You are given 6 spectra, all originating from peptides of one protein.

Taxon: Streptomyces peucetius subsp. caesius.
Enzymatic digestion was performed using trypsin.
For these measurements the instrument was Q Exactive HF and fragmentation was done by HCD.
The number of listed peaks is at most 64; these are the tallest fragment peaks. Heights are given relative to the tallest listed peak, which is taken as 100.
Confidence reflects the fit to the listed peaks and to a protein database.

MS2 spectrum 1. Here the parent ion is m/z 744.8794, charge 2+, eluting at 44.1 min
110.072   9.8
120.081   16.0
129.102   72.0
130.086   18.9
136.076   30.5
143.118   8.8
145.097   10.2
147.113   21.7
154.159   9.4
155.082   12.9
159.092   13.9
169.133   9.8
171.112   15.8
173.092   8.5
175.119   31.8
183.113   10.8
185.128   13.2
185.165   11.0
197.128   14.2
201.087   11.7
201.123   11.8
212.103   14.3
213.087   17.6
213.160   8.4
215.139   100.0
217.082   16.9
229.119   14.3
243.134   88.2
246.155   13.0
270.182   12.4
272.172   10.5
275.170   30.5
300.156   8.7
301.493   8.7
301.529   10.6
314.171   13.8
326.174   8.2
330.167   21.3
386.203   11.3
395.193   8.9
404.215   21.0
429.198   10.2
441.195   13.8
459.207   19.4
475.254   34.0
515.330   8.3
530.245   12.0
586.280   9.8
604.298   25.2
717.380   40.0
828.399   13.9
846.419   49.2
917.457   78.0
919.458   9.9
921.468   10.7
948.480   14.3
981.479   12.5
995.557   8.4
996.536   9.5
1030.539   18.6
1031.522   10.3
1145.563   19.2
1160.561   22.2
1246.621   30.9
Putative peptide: LETDLAELEAEGAK
How sure: 0.99
Other candidates: none
Ions assigned: 129.102 is y1-H2O; 130.086 is y1-NH3; 147.113 is y1; 173.092 is int(AE-CO); 185.128 is int(LA); 201.087 is int(AE); 201.123 is y2-NH3; 215.139 is a2; 217.082 is int(TD); 229.119 is int(DL); 243.134 is b2; 275.170 is y3; 300.156 is int(DLA); 314.171 is int(LAE); 326.174 is b3-H2O; 330.167 is int(TDL); 386.203 is y4-H2O; 404.215 is y4; 429.198 is int(DLAE); 441.195 is b4-H2O; 459.207 is b4; 475.254 is y5; 586.280 is y6-H2O; 604.298 is y6; 717.380 is y7; 828.399 is y8-H2O; 846.419 is y8; 917.457 is y9; 1030.539 is y10; 1145.563 is y11; 1246.621 is y12

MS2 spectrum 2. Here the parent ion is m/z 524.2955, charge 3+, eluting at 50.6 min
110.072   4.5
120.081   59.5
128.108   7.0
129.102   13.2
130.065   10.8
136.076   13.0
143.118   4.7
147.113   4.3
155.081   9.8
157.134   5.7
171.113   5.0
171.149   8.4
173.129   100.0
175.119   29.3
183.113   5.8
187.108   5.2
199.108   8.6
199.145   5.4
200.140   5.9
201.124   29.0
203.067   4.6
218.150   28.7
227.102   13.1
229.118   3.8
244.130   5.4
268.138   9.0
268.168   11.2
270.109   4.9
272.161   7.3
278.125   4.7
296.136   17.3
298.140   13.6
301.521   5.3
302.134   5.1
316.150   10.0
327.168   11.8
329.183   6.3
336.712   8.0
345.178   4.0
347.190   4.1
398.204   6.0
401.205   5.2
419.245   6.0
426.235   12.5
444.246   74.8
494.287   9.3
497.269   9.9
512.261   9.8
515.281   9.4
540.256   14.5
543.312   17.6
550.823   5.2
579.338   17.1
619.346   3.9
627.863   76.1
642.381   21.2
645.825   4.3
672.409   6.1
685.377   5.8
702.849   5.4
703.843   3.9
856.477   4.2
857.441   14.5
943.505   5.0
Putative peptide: SGVTVAISDVVVPEAK
How sure: 0.99
Other candidates: none
Ions assigned: 129.102 is y1-H2O; 147.113 is y1; 200.140 is y2-H2O; 201.124 is y2-NH3; 218.150 is y2; 244.130 is b3; 272.161 is y5++; 298.140 is int(PEA); 302.134 is int(SDV); 316.150 is int(ISD); 327.168 is b4-H2O; 329.183 is y3-H2O; 345.178 is b4; 347.190 is y3; 401.205 is int(SDVV); 426.235 is b5-H2O; 444.246 is b5; 497.269 is b6-H2O; 515.281 is b6; 543.312 is y5; 642.381 is y6; 856.477 is y8; 943.505 is y9

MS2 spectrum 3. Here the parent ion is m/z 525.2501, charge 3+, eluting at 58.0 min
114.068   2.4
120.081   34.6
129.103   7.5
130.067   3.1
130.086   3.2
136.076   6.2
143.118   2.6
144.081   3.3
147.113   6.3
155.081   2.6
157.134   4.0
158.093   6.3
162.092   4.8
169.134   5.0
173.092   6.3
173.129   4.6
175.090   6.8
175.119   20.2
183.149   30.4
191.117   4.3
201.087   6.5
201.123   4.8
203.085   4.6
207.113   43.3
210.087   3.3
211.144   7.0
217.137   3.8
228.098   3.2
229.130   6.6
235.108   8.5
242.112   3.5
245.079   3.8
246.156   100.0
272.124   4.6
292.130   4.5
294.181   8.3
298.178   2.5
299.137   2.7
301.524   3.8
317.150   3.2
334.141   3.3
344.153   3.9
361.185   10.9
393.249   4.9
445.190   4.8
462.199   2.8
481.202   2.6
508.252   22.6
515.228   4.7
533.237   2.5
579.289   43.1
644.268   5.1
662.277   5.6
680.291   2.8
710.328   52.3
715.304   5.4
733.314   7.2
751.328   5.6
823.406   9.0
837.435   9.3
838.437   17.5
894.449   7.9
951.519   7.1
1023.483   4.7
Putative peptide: SFGSTAEAIMAFDAR
How sure: 0.99
Other candidates: none
Ions assigned: 120.081 is Imm-F; 155.081 is int(TA-H2O); 158.093 is y1-NH3; 173.092 is int(TA); 175.090 is int(MA-CO); 175.119 is y1; 201.087 is int(AE); 203.085 is int(MA); 207.113 is a2; 229.130 is y2-NH3; 235.108 is b2; 246.156 is y2; 272.124 is int(AEA); 292.130 is b3; 334.141 is int(AFD); 344.153 is y3-NH3; 361.185 is y3; 462.199 is b5-H2O; 508.252 is y4; 533.237 is b6-H2O; 579.289 is y5; 662.277 is b7-H2O; 680.291 is b7; 710.328 is y6; 733.314 is b8-H2O; 751.328 is b8; 894.449 is y8

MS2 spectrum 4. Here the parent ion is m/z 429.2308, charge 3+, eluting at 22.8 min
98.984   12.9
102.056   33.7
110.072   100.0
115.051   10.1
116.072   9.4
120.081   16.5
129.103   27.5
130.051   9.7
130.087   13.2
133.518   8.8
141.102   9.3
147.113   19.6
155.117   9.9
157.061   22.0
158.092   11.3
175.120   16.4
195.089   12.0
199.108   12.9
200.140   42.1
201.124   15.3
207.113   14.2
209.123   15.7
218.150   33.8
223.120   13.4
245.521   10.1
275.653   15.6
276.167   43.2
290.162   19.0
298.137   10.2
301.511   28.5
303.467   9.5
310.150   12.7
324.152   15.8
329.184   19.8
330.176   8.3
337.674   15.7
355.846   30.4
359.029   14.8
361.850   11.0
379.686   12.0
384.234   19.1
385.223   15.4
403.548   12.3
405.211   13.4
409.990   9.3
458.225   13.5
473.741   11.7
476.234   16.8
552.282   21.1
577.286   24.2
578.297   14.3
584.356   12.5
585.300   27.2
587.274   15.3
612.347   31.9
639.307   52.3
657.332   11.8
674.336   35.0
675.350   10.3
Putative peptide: NIRVEPTEEAK
How sure: 0.99
Other candidates: none
Ions assigned: 102.056 is Imm-E; 129.103 is y1-H2O; 130.087 is y1-NH3; 147.113 is y1; 200.140 is a2; 201.124 is y2-NH3; 218.150 is y2; 329.184 is y3-H2O; 337.674 is y6++; 384.234 is b3; 458.225 is y4-H2O; 476.234 is y4; 577.286 is y5; 584.356 is a5; 612.347 is b5; 674.336 is y6

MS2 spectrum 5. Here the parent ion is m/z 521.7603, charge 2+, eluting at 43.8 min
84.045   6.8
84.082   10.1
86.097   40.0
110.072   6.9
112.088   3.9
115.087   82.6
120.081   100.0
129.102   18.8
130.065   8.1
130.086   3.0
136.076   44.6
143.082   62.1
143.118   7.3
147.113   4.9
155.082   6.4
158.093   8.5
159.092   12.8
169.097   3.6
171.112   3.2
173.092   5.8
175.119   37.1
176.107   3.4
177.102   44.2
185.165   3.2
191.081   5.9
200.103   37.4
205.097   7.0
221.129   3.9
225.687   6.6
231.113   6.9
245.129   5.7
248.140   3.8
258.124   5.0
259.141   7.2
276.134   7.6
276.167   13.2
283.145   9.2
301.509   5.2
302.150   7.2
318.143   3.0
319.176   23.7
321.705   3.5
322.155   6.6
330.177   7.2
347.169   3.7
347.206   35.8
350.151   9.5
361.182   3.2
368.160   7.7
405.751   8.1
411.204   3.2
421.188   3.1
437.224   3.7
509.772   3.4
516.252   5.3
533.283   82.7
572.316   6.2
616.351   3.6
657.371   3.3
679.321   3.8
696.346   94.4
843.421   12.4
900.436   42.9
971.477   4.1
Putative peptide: AAGFYWATR
How sure: 0.99
Other candidates: none
Ions assigned: 112.088 is Imm-R-NH3; 115.087 is a2; 120.081 is Imm-F; 136.076 is Imm-Y; 143.082 is b2; 155.082 is int(AT-H2O); 158.093 is y1-NH3; 159.092 is Imm-W; 173.092 is int(AT); 175.119 is y1; 177.102 is int(GF-CO); 200.103 is b3; 205.097 is int(GF); 258.124 is int(WA); 259.141 is y2-NH3; 276.134 is int(AGF); 276.167 is y2; 319.176 is a4; 322.155 is int(YW-CO); 330.177 is y3-NH3; 347.169 is b4; 347.206 is y3; 350.151 is int(YW); 368.160 is int(GFY); 421.188 is int(YWA); 516.252 is y4-NH3; 533.283 is y4; 679.321 is y5-NH3; 696.346 is y5; 843.421 is y6; 900.436 is y7; 971.477 is y8

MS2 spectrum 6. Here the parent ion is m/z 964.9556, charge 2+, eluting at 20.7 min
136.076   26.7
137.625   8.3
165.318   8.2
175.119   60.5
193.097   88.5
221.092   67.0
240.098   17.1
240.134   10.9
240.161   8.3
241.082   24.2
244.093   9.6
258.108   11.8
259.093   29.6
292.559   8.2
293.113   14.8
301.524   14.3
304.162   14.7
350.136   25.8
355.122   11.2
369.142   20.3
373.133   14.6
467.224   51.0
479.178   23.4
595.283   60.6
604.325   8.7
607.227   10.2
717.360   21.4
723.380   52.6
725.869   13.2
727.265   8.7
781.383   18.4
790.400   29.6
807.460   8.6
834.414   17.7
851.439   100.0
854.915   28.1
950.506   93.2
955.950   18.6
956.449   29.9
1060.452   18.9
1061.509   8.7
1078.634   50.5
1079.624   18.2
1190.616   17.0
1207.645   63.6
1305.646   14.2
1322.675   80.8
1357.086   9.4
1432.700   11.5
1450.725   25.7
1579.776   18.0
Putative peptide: GYEEQDEKVQKQYER
How sure: 0.99
Other candidates: none
Ions assigned: 136.076 is Imm-Y; 175.119 is y1; 193.097 is a2; 221.092 is b2; 240.098 is int(EQ-H2O); 241.082 is int(EE-H2O); 244.093 is int(QD); 258.108 is int(EQ); 259.093 is int(EE); 293.113 is int(YE); 304.162 is y2; 350.136 is b3; 355.122 is int(EQD-H2O); 373.133 is int(EQD); 467.224 is y3; 479.178 is b4; 595.283 is y4; 604.325 is y9++; 717.360 is y11-NH3++; 723.380 is y5; 725.869 is y11++; 781.383 is y12-H2O++; 834.414 is y6-NH3; 851.439 is y6; 854.915 is y13++; 950.506 is y7; 955.950 is p-H2O++; 956.449 is p-NH3++; 1060.452 is b9-H2O; 1190.616 is y9-NH3; 1207.645 is y9; 1305.646 is y10-NH3; 1322.675 is y10; 1450.725 is y11; 1579.776 is y12

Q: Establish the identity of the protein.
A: DNA-directed RNA polymerase subunit beta' (rpoC, A0ABY6I9X6).

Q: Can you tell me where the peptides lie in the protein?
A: LETDLAELEAEGAK (177-190), SFGSTAEAIMAFDAR (603-617), AAGFYWATR (713-721), SGVTVAISDVVVPEAK (722-737), GYEEQDEKVQKQYER (743-757), NIRVEPTEEAK (1252-1262).

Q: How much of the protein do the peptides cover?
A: 6% of the protein: 80 of 1299 residues.